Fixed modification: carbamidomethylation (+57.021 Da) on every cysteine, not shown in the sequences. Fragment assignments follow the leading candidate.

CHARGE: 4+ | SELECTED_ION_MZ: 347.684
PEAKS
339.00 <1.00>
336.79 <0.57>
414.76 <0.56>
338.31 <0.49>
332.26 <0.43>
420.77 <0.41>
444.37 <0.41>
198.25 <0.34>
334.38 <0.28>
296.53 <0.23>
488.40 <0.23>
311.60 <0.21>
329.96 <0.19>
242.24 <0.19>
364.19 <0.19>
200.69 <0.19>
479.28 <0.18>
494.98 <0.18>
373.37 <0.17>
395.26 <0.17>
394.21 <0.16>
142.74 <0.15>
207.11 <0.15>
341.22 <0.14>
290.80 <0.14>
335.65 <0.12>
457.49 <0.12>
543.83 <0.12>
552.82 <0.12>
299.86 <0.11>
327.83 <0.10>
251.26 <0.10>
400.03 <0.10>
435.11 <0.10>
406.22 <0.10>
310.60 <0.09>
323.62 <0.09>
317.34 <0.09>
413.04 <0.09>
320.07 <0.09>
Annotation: {"b4++": 251.26, "b5++": 299.86, "b6++": 373.37, "y3": 413.04, "b10+++ or b7-H2O++": 414.76, "y7++": 444.37, "b8++": 488.40, "y8++": 494.98}
Leading candidate: RKDTPFTEEHK
Conf.: high
Mods: none | Bonds covered: 5 of 10 | Precursor neutral mass: 1386.707 Da

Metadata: Organism of origin: Oryza sativa. The sample: material: undifferentiated cultured cells; extract: tryptic digest; fraction: IEF fraction 5. Protease: trypsin. Mass spectrometer used: LTQ Orbitrap. Fragment m/z values are accurate only to about 0.5.